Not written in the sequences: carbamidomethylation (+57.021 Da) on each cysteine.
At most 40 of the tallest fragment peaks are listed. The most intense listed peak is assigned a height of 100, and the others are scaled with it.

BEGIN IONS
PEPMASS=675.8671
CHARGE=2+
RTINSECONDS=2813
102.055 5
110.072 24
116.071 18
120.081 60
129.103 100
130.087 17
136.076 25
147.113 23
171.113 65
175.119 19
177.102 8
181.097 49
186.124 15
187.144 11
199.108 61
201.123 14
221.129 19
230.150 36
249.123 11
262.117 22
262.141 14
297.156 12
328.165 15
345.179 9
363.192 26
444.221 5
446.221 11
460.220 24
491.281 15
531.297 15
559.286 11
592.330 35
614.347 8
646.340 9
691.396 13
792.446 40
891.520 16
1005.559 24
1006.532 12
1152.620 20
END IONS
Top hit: PTFNVTVTKTDK (confidence 99%)
Error: +0.4 ppm
Bond coverage: 10 of 11
Protein: Profilin-1 (PFN1, P07737)
Location: 97-108
Protein's organism: Homo sapiens
Peaks accounted for:
129.103	y1-18
171.113	a2
199.108	b2
120.081	immonium F
181.097	b2-18
792.446	y7
230.150	internal-TK
592.330	y5
363.192	y3
460.220	b4
1005.559	y9
147.113	y1
262.117	internal-FN
1152.620	y10
221.129	internal-TF-28
130.087	y1-17
891.520	y8
531.297	a5
491.281	y4
328.165	b3-18
201.123	internal-VT
262.141	y2
691.396	y6
249.123	internal-TF
559.286	b5
345.179	y3-18

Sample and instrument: The specimen is from Homo sapiens. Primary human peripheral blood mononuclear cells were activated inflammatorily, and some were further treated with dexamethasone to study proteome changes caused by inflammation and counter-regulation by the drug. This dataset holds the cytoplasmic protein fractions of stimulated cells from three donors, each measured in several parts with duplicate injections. Acquired with HCD fragmentation.